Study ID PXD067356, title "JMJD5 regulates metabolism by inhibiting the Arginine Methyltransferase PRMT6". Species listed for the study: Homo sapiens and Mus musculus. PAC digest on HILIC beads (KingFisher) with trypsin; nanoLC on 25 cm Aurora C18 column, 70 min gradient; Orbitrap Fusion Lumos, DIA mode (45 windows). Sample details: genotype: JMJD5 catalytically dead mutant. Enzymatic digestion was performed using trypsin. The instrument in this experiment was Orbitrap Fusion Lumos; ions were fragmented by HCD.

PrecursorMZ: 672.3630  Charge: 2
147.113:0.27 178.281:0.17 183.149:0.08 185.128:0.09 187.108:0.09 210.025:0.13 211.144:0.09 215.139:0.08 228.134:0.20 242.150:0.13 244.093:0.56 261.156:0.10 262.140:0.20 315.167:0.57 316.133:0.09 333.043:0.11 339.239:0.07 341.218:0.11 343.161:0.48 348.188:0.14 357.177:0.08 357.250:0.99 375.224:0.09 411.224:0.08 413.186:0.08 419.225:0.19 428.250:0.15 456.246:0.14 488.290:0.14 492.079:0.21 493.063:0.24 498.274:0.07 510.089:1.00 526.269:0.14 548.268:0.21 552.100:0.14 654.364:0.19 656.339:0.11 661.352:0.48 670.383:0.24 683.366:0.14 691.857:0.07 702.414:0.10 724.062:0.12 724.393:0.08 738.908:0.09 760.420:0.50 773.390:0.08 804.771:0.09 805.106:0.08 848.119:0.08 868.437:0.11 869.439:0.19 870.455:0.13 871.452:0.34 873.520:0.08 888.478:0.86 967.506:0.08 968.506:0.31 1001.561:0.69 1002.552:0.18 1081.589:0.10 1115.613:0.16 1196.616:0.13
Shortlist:
1. AGDVIQVLEASNK [99%]
Elemental formula: C57H98N16O21 | Calculated mass: 1342.7092 Da | Backbone bonds with an ion: 10 of 12 | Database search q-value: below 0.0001 | Neutral mass: 1342.711 Da
Identified fragments: 147.113: y1, 244.093: b3, 261.156: y2, 315.167: a4, 341.218: int(VIQ), 343.161: b4, 348.188: y3, 419.225: y4, 428.250: a5, 456.246: b5, 548.268: y5, 661.352: y6, 683.366: b7, 760.420: y7, 871.452: y8-NH3, 888.478: y8, 1001.561: y9